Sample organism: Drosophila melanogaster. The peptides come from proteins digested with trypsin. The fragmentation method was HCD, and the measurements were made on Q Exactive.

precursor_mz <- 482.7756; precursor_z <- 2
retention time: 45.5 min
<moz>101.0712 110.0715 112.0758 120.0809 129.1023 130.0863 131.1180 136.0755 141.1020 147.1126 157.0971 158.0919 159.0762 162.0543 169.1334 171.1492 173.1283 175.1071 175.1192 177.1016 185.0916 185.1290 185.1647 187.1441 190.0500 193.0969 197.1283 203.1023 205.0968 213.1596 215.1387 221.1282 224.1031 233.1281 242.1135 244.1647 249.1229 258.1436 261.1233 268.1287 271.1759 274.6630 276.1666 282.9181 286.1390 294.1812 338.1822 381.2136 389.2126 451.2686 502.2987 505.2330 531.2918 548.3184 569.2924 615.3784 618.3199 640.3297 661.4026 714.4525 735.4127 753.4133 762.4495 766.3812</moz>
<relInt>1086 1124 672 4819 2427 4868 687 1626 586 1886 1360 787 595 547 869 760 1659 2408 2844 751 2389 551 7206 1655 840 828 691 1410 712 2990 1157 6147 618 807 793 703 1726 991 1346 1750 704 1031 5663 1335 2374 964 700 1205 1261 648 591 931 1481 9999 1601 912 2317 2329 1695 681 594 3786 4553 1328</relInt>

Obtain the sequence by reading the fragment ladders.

The precursor at m/z 482.7756 with charge 2+ has a neutral mass of 963.537 Da.

y series (read from the C-terminus; start 19.018, water plus a proton):
y1 175.1192: +156.1014 = R
y3 451.2686: +276.1494 = tentatively L/I + Y, order unknown
y4 548.3184: +97.0498 = P
y5 661.4026: +113.0842 = L/I
y6 762.4495: +101.0469 = T
Step from the last y ion to MH+: 202.09 = tentatively A + M, or C + V, or T + T, order unknown

Partial sequence: {202.09}TLP{276.1494}R. L is written for L/I.

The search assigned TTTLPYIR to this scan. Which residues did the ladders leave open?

202.09: TT, 202.095 by calculation
276.1494: YI, 276.147 by calculation
Peptide mass: 963.539 Da (calculated).

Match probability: 0.99
Peak annotations: immonium Y = 136.0755, y1-NH3 = 158.0919, a2 = 175.1071, y1 = 175.1192, b2-H2O = 185.0916, b2 = 203.1023, y2-NH3 = 271.1759, y4++ = 274.6630, b3-H2O = 286.1390, y3 = 451.2686, y4-NH3 = 531.2918, y4 = 548.3184, y5 = 661.4026, y6 = 762.4495